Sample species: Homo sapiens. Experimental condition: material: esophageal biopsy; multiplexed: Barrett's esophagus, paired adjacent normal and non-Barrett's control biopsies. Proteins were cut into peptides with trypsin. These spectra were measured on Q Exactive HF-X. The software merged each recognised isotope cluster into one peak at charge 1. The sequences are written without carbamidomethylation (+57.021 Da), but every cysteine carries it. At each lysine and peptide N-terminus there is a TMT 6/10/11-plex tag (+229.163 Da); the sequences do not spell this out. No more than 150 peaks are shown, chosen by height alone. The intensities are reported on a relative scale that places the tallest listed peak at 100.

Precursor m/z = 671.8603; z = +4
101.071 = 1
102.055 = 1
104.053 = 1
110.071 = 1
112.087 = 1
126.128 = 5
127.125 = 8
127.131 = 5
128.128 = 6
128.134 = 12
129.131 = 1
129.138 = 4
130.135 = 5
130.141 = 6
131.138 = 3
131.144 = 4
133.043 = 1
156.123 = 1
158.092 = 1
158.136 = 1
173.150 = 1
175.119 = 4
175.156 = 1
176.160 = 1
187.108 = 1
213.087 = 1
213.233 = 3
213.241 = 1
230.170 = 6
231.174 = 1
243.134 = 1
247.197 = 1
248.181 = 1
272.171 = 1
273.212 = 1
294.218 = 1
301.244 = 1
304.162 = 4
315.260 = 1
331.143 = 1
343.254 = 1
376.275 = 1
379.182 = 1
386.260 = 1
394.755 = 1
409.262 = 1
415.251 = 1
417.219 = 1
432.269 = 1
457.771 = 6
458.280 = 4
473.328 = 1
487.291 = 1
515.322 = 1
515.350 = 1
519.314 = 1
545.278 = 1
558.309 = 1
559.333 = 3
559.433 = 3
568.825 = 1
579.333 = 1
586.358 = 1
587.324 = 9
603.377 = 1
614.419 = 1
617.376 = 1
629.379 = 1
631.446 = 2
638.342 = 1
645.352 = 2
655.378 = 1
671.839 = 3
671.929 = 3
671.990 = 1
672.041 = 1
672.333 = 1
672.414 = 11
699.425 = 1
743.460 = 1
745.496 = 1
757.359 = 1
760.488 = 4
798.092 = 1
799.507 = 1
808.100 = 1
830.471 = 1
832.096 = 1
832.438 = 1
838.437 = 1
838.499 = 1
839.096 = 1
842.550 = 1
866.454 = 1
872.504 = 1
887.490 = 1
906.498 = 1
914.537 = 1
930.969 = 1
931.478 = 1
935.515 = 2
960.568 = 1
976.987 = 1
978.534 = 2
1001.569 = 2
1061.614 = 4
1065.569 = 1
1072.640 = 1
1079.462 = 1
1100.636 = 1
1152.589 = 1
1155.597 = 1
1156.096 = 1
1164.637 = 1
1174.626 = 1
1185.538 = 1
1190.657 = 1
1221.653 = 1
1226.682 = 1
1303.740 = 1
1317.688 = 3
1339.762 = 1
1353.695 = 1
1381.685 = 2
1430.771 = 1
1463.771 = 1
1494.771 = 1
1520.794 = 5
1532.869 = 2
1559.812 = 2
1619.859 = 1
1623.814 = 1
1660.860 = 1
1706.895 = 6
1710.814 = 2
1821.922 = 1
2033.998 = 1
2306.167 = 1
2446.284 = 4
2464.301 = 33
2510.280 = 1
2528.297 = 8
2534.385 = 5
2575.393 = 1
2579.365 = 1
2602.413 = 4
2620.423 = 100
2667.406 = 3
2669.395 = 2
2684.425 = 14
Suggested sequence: KM[+15.9949]EDSVGCLETAEEVKR (99%)
Modified residues: oxidation on M2
Elemental formula: C104[13C]12H197N26[15N]3O38S2
Matched intensity: 38%
Bonds covered: 13 of 16
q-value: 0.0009
Precursor neutral mass: 2683.412 Da
Annotated peaks:
102.055  imm(E)
104.053  imm(M)
112.087  imm(R-NH3)
126.128  reporter ion
127.125  reporter ion
127.131  reporter ion
128.128  reporter ion
128.134  reporter ion
129.131  reporter ion
129.138  reporter ion
130.135  reporter ion
130.141  reporter ion
131.138  reporter ion
131.144  reporter ion
133.043  imm(C(cam))
158.092  y_1-NH3+
175.119  y_1+
230.170  cleaved tag
231.174  cleaved tag 13C
294.218  b_1++
515.350  y_2-NH3+
559.433  a_1+
587.324  y_8-NH3++
614.419  y_3-NH3+
631.446  y_3+
743.460  y_4-NH3+
760.488  y_4+
799.507  b_3-CH4SO+
872.504  y_5-NH3+
914.537  b_4-CH4SO+
960.568  y_6+
978.534  b_4+
1001.569  b_5-CH4SO+
1061.614  y_7+
1065.569  b_5+
1100.636  b_6-CH4SO+
1164.637  b_6+
1190.657  y_8+
1221.653  b_7+
1303.740  y_9+
1317.688  b_8-CH4SO+
1353.695  a_8+
1381.685  b_8+
1430.771  b_9-CH4SO+
1463.771  y_10+
1494.771  b_9+
1520.794  y_11+
1559.812  b_10-CH4SO+
1619.859  y_12+
1623.814  b_10+
1660.860  b_11-CH4SO+
1706.895  y_13+
1821.922  y_14+
2033.998  y_16-CH4SO+
2684.425  precursor+